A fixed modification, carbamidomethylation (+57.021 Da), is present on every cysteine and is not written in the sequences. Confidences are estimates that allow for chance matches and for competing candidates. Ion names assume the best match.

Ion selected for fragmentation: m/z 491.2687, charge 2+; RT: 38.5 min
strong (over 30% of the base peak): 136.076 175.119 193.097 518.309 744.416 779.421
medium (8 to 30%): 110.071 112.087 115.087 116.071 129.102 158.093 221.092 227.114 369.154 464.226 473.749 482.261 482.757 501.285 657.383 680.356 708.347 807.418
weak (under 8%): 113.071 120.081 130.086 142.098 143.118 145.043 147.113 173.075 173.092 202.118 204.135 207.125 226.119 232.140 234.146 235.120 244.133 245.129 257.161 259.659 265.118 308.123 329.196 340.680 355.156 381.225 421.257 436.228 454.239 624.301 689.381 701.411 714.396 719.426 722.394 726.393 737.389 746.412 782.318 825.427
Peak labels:
* 175.119 = y1
* 421.257 = y3
* 518.309 = y4
* 259.659 = y4(2+)
* 381.225 = y6(2+)
* 221.092 = b2
* 308.123 = b3
* 464.226 = b4
* 708.347 = b6
* 807.418 = b7
* 158.093 = y1-NH3
* 257.161 = y2-NH3
* 501.285 = y4-NH3
* 657.383 = y5-NH3
* 329.196 = y5-NH3(2+)
* 744.416 = y6-NH3
* 454.239 = y7-NH3(2+)
* 193.097 = a2
* 436.228 = a4
* 680.356 = a6
* 779.421 = a7
* 482.261 = prec-H2O(2+)
* 482.757 = prec-NH3(2+)
* 245.129 = int PF
* 112.087 = imm R-NH3
* 120.081 = imm F
* 136.076 = imm Y
Interpretation: GYSRPFVR
P(correct): 98%
Chemical formula: C45H68N14O11; Theoretical neutral mass: 980.5192 Da; Bond coverage: 6 of 7; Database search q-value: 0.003

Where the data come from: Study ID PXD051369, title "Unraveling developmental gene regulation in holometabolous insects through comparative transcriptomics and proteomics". The biological material was derived from Bombyx mori. Developmental time course of the silkworm Bombyx mori covering egg, larval, pupal and adult stages, profiled by paired proteomics and 3' RNA-seq from the same whole-animal samples. Five pooled replicates per timepoint were measured by label-free single-shot proteomics to characterise stage-specific protein dynamics and compare them with transcripts and with Drosophila melanogaster. Sample conditions: material: whole animal; time: egg, freshly laid (white); stage: egg. Protease used: trypsin. Acquisition details: instrument Orbitrap Exploris 480, fragmentation HCD.